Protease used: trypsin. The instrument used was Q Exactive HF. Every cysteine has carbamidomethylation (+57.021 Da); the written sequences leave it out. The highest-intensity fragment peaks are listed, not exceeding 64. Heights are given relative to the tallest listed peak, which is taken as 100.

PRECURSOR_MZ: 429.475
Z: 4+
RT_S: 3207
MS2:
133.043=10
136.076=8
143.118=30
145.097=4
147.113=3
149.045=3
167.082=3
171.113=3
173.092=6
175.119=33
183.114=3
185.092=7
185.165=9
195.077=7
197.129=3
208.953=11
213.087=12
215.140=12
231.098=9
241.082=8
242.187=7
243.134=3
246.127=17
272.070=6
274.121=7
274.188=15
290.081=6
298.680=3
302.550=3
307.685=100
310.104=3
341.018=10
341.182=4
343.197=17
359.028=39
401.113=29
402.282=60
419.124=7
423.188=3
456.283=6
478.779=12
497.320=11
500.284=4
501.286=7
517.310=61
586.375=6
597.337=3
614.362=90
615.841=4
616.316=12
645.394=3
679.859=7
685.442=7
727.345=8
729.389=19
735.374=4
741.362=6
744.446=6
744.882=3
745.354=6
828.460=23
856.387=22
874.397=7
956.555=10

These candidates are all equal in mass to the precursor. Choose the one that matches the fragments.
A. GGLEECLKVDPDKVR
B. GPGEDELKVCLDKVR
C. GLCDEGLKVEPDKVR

Select A (GGLEECLKVDPDKVR).

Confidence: 99%
Identified fragments: 133.04 (imm C(cam)), 143.12 (int GL-CO), 171.11 (int GL), 175.12 (y1), 185.09 (int DP-CO), 213.09 (int DP), 215.14 (int LE-CO), 242.19 (int LK), 243.13 (int LE), 246.13 (int CL-CO), 272.07 (int EC-H2O), 274.12 (int CL), 274.19 (y2), 290.08 (int EC), 298.68 (y5-H2O²⁺), 307.69 (y5²⁺), 341.18 (int PDK), 343.20 (int KVD), 401.11 (int EEC-H2O), 402.28 (y3), 419.12 (int EEC), 456.28 (int LKVD), 478.78 (y8²⁺), 500.28 (y4-NH3), 501.29 (int CLKV), 517.31 (y4), 597.34 (y5-NH3), 614.36 (y5), 679.86 (y11²⁺), 729.39 (y6), 735.37 (y12-H2O²⁺), 828.46 (y7), 956.56 (y8)